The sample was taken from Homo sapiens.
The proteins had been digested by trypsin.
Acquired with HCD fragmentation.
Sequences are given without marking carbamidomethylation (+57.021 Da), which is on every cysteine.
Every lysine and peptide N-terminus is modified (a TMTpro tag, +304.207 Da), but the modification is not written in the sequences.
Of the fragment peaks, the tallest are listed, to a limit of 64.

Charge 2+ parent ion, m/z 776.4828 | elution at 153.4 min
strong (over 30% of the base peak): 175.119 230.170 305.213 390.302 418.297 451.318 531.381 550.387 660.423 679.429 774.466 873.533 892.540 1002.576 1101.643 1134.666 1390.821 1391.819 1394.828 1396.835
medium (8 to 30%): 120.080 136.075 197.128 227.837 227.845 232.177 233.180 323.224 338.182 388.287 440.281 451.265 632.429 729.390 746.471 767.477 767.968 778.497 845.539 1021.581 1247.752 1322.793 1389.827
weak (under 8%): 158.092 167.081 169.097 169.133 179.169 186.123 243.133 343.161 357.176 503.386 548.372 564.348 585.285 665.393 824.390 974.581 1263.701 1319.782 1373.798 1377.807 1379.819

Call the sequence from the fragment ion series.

The neutral mass is 1550.951 Da for the 2+ precursor at m/z 776.4828.

y series, reading in from the C-terminus, initial value water plus a proton (19.018):
y1 451.318: +432.300 = K(+304.21)
y2 550.387: +99.069 = V
y3 679.429: +129.042 = E
y4 778.497: +99.068 = V
y5 892.540: +114.043 = N
y6 1021.581: +129.041 = E
y7 1134.666: +113.085 = L/I
MH+ exceeds the last y ion by 417.29, corresponding to L/I with the terminal +304.21

b series, N-terminal residue first, counted from a proton (1.007):
b1 418.297: +417.290 = L/I with the terminal +304.21
b2 531.381: +113.084 = L/I
b3 660.423: +129.042 = E
b4 774.466: +114.043 = N
b5 873.533: +99.067 = V
b6 1002.576: +129.043 = E
b7 1101.643: +99.067 = V
From the last b ion up to MH+ less water: 432.30 = K(+304.21)

So the match is ILENVEVK, and its mass works out to 1550.953 Da. The masses do not tell L from I, so that choice is not read from the ladders.

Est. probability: 99%
What each peak is: internal-LE = 243.133, intact tag = 305.213, internal-ENV = 343.161, internal-LEN = 357.176, a1 = 390.302, b1 = 418.297, y1 = 451.318, a2 = 503.386, b2 = 531.381, y2 = 550.387, a3 = 632.429, b3 = 660.423, y3 = 679.429, a4 = 746.471, prec-H2O(2+) = 767.477, prec-NH3(2+) = 767.968, b4 = 774.466, y4 = 778.497, a5 = 845.539, b5 = 873.533, y5 = 892.540, a6 = 974.581, b6 = 1002.576, y6 = 1021.581, b7 = 1101.643, y7 = 1134.666